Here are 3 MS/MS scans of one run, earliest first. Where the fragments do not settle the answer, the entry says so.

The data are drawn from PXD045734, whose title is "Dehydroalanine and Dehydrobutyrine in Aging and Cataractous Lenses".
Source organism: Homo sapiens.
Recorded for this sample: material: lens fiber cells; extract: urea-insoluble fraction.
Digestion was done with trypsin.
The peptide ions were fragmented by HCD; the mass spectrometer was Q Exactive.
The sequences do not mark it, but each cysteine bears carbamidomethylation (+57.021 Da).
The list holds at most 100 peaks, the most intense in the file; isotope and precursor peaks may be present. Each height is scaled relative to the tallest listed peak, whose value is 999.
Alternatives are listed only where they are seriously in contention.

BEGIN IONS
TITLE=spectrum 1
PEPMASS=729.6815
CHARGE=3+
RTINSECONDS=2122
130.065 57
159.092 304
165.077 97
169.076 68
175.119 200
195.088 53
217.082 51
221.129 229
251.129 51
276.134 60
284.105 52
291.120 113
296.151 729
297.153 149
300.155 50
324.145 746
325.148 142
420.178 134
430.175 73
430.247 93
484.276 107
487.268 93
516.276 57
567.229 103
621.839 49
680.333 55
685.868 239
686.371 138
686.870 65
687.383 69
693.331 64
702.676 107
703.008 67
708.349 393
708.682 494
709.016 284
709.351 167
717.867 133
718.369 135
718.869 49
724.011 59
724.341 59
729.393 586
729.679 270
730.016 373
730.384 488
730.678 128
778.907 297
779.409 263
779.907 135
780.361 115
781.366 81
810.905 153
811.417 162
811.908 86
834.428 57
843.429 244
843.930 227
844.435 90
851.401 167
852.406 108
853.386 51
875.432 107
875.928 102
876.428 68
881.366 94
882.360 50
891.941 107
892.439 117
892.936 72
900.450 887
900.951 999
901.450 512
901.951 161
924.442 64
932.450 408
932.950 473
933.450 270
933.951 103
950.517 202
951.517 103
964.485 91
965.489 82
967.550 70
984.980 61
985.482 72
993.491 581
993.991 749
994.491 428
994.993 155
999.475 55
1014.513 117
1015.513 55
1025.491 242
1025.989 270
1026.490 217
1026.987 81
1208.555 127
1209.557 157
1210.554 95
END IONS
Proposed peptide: HWNEWGAFQPQM(+15.99)QSLRR (prob. 0.99)
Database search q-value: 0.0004 | From protein: Beta-crystallin B1 (CRYBB1, P53674)
Fragment assignments: 175.119 is y1, 516.276 is y8++, 717.867 is y12++, 810.905 is y13++, 875.432 is y14++, 932.450 is y15++, 1025.491 is y16++, 324.145 is b2, 567.229 is b4, 881.366 is b7, 1014.513 is y8-NH3, 484.276 is y8-CH4SO++, 685.868 is y12-CH4SO++, 778.907 is y13-CH4SO++, 843.429 is y14-CH4SO++, 900.450 is y15-CH4SO++, 993.491 is y16-CH4SO++, 420.178 is b3-H2O, 296.151 is a2, 708.349 is parent-CH4SO+++, 724.011 is parent-NH3+++, 729.679 is parent+++, 276.134 is int. GAF, 430.175 is int. WNE, 159.092 is immonium W, 297.153 is a2 iso1, 325.148 is b2 iso1, 686.371 is y12-CH4SO++ iso1, 686.870 is y12-CH4SO++ iso2, 708.682 is parent-CH4SO+++ iso1, 709.016 is parent-CH4SO+++ iso2, 709.351 is parent-CH4SO+++ iso3, 718.369 is y12++ iso1, 718.869 is y12++ iso2, 724.341 is parent-NH3+++ iso1, 730.016 is parent+++ iso1, 779.409 is y13-CH4SO++ iso1, 779.907 is y13-CH4SO++ iso2, 843.930 is y14-CH4SO++ iso1, 844.435 is y14-CH4SO++ iso2, 875.928 is y14++ iso1, 876.428 is y14++ iso2, 900.951 is y15-CH4SO++ iso1, 901.450 is y15-CH4SO++ iso2, 901.951 is y15-CH4SO++ iso3, 932.950 is y15++ iso1, 933.450 is y15++ iso2, 933.951 is y15++ iso3, 993.991 is y16-CH4SO++ iso1, 994.491 is y16-CH4SO++ iso2, 994.993 is y16-CH4SO++ iso3, 1015.513 is y8-NH3 iso1, 1025.989 is y16++ iso1, 1026.490 is y16++ iso2, 1026.987 is y16++ iso3

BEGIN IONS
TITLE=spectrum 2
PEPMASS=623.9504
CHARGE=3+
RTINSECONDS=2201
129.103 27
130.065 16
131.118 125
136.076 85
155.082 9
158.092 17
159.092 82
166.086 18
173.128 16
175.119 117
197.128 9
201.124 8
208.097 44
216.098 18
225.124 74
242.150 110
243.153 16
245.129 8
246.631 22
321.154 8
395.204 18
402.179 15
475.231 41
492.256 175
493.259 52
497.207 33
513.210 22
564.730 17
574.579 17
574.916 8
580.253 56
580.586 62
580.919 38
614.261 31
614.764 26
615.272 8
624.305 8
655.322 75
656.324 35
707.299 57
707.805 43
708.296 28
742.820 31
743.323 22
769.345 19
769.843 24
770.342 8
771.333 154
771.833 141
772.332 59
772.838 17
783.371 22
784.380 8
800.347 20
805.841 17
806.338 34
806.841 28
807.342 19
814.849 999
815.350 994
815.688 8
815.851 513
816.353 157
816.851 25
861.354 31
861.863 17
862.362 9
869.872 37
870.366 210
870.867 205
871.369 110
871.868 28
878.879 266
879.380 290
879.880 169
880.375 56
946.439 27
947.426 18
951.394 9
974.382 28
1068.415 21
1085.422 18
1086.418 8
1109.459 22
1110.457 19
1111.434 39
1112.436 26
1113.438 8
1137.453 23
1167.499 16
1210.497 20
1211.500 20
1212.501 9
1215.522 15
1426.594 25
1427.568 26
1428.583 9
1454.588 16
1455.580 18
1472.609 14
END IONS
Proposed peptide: none found

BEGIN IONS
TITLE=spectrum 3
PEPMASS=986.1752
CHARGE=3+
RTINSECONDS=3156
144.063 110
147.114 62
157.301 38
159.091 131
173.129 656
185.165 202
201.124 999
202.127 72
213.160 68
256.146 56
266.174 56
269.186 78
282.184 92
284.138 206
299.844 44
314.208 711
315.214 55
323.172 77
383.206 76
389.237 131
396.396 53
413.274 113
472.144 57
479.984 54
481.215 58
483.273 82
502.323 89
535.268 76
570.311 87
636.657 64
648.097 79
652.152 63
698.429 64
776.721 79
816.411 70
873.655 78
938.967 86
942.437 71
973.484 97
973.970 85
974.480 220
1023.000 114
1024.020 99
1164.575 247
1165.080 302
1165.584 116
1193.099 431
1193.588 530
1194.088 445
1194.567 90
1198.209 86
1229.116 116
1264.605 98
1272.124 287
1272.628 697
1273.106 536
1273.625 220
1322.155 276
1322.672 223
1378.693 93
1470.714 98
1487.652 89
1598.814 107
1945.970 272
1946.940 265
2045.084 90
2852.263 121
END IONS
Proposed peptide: no confident match